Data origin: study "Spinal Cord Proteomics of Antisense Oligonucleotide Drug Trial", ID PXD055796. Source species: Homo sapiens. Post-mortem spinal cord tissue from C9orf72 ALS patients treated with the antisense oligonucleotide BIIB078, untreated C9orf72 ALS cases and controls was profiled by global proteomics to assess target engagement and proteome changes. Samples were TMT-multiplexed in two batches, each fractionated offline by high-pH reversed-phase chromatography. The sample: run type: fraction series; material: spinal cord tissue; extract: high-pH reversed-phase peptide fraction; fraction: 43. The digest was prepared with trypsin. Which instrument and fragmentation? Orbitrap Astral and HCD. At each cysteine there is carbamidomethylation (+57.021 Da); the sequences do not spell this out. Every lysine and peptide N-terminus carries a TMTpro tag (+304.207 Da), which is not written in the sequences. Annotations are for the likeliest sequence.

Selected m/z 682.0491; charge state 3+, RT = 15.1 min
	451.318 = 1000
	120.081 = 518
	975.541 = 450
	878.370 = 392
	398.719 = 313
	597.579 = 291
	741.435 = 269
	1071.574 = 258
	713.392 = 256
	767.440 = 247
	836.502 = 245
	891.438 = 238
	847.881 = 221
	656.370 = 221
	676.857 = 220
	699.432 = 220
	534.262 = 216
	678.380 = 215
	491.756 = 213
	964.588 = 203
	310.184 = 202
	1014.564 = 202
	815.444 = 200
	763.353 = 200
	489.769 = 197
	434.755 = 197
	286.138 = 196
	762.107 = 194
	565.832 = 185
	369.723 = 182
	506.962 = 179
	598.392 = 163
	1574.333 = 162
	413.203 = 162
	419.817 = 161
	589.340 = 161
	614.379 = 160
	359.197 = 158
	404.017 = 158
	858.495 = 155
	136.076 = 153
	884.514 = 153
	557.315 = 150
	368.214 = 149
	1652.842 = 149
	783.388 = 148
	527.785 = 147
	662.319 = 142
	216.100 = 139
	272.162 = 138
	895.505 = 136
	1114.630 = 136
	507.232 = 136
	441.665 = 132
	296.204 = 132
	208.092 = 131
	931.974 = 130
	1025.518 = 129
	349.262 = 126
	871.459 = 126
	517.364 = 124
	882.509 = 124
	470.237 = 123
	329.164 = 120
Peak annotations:
m/z 120.08: Imm-F
m/z 272.16: TGL internal
m/z 286.14: GLD internal
m/z 451.32: y1+
m/z 557.32: y7-H2O++
m/z 598.39: y2+
m/z 656.37: b3+
m/z 713.39: b4+
m/z 895.51: b6-H2O+
m/z 1014.56: b7+
m/z 1071.57: b8+
Proposed sequence: FFGGTVTGLDFFK 99%
Elemental formula: C87[13C]14H148N16[15N]4O24 | Bond coverage: 6 of 12 | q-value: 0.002 | Taxon: Homo sapiens | Precursor neutral mass: 2043.125 Da | Order not fixed by the main ion series: F1-G3, T5-T7, L9-F11